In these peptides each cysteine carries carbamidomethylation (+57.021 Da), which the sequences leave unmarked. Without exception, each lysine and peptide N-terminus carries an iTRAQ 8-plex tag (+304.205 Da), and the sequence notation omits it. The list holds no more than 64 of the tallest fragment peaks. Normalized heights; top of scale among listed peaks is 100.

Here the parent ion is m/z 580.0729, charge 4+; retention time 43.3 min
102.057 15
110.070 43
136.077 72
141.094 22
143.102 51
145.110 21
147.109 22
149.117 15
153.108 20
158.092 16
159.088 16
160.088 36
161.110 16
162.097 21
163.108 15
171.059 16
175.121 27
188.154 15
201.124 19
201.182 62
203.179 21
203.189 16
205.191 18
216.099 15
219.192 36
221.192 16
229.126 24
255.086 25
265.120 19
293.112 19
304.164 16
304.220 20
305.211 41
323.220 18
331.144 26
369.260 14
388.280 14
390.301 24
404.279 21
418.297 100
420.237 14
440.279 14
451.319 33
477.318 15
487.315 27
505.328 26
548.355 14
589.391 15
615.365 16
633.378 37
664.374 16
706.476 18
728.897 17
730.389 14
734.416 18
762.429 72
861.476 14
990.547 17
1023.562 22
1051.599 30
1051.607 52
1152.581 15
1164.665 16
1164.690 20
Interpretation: LSQEVEYLTEDVKR
Estimated confidence: 0.99
Modified residues: only the fixed ones; Molecular formula: C88[13C]14H169N25[15N]2O33; Calculated mass: 2316.2786 Da; Precursor error: -7.0 ppm; Matched intensity: 38%; Bond coverage: 10 of 13; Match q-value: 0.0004; Protein: Nucleoprotein TPR (Tpr, F6ZDS4); Residues: 208-221; Protein's organism: Mus musculus; Precursor neutral mass: 2316.262 Da
Peak assignments:
- y1, 175.121
- y3, 706.476
- y6, 1051.607
- y7, 1164.690
- y8++, 664.374
- y9++, 728.897
- b1, 418.297
- b2, 505.328
- b3, 633.378
- b4, 762.429
- b6, 990.547
- y1-NH3, 158.092
- b2-H2O, 487.315
- b3-H2O, 615.365
- a1, 390.301
- imm. Y, 136.077
- whole tag, 305.211

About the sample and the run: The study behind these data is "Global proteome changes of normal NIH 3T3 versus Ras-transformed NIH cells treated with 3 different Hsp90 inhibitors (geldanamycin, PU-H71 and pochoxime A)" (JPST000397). Source species: Mus musculus. Protease: trypsin. Spectra were acquired on TripleTOF 5600.